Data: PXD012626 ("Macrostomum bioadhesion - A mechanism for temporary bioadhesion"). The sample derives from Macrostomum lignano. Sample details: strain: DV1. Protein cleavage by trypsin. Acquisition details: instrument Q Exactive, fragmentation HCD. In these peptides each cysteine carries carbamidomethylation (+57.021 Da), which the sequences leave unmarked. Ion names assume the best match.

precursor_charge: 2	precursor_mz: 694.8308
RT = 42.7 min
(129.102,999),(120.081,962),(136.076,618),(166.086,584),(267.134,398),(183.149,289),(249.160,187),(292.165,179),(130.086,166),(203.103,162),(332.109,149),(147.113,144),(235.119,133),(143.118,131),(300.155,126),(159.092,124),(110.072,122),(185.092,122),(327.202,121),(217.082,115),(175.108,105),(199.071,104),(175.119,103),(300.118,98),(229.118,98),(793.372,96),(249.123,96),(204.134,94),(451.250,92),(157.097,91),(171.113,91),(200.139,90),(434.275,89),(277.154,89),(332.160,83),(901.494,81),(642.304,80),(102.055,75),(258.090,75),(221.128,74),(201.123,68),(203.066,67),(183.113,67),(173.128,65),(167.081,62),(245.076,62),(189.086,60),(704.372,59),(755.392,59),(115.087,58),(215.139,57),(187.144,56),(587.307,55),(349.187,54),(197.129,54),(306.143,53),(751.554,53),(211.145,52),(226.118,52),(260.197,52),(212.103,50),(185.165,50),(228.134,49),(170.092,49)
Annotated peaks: 166.086 (y1 +F); 267.134 (y2 +T); 292.165 (b2 +YK); 349.187 (b3 +G); 793.372 (b7); 249.123 (y2-H2O); 332.160 (b3-NH3); 332.109 (internal-SDE); 102.055 (immonium E); 120.081 (immonium F); 136.076 (immonium Y)
Assignment: YKGISDELDTTF [0.60]
Observed mass: 1387.647 Da